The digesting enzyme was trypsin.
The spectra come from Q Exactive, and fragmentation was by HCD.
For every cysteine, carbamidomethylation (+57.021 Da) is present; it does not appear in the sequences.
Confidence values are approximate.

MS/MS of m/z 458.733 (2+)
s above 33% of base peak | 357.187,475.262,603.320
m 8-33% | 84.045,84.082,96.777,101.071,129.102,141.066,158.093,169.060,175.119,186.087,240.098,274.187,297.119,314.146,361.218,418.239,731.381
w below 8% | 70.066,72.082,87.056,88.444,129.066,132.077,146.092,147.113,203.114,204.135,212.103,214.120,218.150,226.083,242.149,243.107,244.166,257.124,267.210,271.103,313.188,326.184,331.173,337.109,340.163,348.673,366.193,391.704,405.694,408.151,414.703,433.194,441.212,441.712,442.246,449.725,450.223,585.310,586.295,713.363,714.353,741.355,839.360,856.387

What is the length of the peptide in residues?
9 residues long.

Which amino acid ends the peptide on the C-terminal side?
Arginine (R)

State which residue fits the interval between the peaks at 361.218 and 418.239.
The residue mass of glycine (G) is 57.021, which matches the gap of 57.021.

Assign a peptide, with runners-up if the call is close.
* ANQQGGSVR (prob. 0.99)

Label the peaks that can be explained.
  175.119 y1
  274.187 y2
  361.218 y3
  418.239 y4
  475.262 y5
  603.320 y6
  731.381 y7
  366.193 y7 2+
  186.087 b2
  314.146 b3
  585.310 y6-H2O
  586.295 y6-NH3
  713.363 y7-H2O
  714.353 y7-NH3
  357.187 y7-H2O 2+
  414.703 y8-NH3 2+
  169.060 b2-NH3
  297.119 b3-NH3
  158.093 a2
  449.725 precursor-H2O 2+
  450.223 precursor-NH3 2+
  243.107 internal-NQ
  257.124 internal-QQ
  72.082 imm V
  84.045 imm Q-NH3
  87.056 imm N
  101.071 imm Q